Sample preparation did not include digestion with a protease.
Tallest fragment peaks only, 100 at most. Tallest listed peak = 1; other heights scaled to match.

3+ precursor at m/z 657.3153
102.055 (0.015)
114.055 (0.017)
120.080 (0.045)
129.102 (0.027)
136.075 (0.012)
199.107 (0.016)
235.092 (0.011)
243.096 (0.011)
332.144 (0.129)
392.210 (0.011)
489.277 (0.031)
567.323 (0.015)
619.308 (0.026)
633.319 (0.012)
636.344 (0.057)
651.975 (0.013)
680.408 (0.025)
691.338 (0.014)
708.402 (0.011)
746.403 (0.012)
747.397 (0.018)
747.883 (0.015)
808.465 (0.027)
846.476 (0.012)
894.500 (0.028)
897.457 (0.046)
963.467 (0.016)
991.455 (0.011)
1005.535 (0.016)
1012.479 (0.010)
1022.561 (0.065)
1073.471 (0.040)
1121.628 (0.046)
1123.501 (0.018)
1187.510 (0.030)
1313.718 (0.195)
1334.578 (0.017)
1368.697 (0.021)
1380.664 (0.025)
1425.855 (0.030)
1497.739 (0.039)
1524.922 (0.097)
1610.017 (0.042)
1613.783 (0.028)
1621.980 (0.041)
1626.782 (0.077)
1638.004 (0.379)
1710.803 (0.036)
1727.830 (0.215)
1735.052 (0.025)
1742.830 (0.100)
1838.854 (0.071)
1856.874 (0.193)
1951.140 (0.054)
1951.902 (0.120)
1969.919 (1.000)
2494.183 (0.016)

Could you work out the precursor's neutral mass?
1968.924 Da, which is the difference m/z − 1.00728 multiplied by 3.

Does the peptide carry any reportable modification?
Yes. On the peptide: acetylation on the N-terminus.

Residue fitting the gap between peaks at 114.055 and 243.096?
The two peaks differ by 129.041; this matches glutamate (E), residue mass 129.043.

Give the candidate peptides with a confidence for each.
[Acetyl]-AETEERSLDNFFAKRD - 0.99

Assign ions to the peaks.
precursor (1969.92), y14 (1727.83), y15 (1856.87), y13 (1626.78), y15-H2O (1838.85), y5 (636.34), y7 (897.46), Imm-F (120.08), b9 (1073.47), y12 (1497.74), y14-NH3 (1710.80), y4 (489.28), b10 (1187.51), y11 (1368.70), b1 (114.06), b11 (1334.58), Imm-E (102.06), b2 (243.10), y6++ (392.21), y8 (1012.48)
Another precursor seems to contribute: RLEPAIQKFTKIVIPTD (3+, m/z 657.06): y2 (235.09), y3 (332.14), b5 (567.32), b6 (680.41), b7 (808.47), b12 (1425.86), b13 (1524.92), b14 (1638.00), b15 (1735.05)